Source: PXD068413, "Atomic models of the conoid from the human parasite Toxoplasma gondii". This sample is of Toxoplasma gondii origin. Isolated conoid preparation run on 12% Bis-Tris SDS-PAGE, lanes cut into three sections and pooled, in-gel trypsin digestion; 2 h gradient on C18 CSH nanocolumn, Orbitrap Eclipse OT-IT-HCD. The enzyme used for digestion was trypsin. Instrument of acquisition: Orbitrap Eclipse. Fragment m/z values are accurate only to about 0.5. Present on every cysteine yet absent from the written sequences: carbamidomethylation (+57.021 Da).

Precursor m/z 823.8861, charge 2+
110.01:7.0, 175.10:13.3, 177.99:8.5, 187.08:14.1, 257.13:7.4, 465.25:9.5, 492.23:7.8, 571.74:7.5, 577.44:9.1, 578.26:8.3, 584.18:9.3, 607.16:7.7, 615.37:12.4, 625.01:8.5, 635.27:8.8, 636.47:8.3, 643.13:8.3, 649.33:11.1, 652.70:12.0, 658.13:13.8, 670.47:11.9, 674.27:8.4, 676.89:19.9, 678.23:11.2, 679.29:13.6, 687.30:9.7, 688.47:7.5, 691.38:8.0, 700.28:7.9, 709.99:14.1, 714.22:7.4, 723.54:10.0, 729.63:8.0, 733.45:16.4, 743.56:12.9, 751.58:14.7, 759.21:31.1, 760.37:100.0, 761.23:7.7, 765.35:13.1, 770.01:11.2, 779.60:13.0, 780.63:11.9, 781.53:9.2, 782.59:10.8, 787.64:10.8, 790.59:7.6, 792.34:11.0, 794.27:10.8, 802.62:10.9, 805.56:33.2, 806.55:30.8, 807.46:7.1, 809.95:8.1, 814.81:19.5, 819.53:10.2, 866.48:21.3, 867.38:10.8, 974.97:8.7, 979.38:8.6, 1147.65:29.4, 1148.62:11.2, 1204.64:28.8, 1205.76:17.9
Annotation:
  175.10 y1
  577.44 y5
  678.23 y6
  765.35 y7
  866.48 y8
  979.38 y9
  1147.65 y11
  1204.64 y12
  187.08 b2
  814.81 prec-H2O^2
  867.38 y8 iso1
  1148.62 y11 iso1
  1205.76 y12 iso1
First choice: GEQQGPALTSTGESER (very high, 99%)
Modified residues: none
Monoisotopic mass: 1645.7544 Da
Cleavages seen: 9 of 15
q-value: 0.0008
Organism: Toxoplasma gondii
Residues whose order the peaks leave open: G1-E2, P6-A7, G12-E15